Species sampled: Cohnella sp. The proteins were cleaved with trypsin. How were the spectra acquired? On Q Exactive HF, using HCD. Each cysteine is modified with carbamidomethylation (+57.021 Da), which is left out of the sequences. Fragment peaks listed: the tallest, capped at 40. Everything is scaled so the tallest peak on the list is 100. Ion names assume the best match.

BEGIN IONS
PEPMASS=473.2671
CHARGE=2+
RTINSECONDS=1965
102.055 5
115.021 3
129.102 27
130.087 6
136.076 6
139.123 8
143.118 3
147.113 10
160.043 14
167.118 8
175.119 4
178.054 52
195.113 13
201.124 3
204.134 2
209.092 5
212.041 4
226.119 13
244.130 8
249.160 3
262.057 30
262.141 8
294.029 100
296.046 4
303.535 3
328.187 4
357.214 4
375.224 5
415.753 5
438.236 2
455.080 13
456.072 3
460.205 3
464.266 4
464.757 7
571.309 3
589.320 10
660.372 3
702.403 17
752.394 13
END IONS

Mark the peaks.
- 129.102: y(1)-H2O
- 130.087: y(1)-NH3
- 147.113: y(1)
- 226.119: b(2)-H2O
- 244.130: b(2)
- 262.141: y(2)
- 328.187: internal IDV
- 357.214: b(3)
- 375.224: y(3)
- 415.753: y(7)(2+)
- 464.266: prec-H2O(2+)
- 464.757: prec-NH3(2+)
- 571.309: b(5)
- 589.320: y(5)
- 702.403: y(6)

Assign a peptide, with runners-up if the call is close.
* DKIDVIDK | secure